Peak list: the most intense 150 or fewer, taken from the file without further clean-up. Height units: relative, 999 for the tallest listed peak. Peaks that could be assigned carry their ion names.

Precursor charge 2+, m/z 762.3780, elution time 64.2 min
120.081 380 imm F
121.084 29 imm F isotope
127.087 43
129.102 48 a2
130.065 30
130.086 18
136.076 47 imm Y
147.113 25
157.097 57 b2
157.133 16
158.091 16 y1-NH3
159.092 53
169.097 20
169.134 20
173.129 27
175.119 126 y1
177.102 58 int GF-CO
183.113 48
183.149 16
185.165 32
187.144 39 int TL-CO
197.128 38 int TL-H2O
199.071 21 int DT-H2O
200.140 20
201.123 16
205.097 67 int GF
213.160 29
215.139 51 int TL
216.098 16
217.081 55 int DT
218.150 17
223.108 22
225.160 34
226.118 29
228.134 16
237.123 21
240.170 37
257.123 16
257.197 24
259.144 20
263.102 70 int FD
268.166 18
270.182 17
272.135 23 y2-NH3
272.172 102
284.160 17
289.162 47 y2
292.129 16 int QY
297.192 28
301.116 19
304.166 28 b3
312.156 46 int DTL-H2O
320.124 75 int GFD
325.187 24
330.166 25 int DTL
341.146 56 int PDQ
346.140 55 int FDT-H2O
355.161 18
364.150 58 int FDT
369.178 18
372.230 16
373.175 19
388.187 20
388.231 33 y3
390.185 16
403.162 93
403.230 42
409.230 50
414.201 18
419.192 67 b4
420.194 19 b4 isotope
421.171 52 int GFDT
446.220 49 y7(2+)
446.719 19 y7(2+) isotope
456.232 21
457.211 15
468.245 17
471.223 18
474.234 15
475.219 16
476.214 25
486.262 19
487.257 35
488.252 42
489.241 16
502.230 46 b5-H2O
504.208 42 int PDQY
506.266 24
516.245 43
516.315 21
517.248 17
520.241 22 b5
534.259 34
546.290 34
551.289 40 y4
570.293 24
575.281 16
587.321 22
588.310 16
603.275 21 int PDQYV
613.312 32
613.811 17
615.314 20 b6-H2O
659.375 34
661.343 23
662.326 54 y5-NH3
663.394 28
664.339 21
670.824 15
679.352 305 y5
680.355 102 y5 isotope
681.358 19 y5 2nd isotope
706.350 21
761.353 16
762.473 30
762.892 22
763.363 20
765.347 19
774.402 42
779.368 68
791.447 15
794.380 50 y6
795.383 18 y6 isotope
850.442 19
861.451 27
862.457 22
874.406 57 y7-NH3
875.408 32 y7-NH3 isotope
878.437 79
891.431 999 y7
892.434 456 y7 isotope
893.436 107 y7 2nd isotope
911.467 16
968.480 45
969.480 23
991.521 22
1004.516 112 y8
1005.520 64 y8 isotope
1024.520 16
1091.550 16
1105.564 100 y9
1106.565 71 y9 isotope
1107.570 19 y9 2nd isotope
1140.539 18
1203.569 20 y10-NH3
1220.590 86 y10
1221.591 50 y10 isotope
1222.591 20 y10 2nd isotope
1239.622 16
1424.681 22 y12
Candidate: VGFDTLPDQYVNR
Confidence: high, 99%
Modified residues: none
Formula: C68H102N18O22
Backbone bonds with an ion: 12 of 12
From protein: Septin (PTSG_06009, F2UDE9)
Taxon: Salpingoeca rosetta
Precursor neutral mass: 1522.741 Da
Order not shown by the fragments: none

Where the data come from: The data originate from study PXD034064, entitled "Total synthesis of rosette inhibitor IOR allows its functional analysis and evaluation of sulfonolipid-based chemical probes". Photoaffinity probe (7.5 µM) labelling with UV crosslinking, then click chemistry to biotin-TAMRA. Streptavidin enrichment with on-bead trypsin/Lys-C digestion, or in-gel digestion. Nano-LC on a 50 cm C18 column, DDA on Q Exactive Plus/HF. The proteins had been digested by trypsin.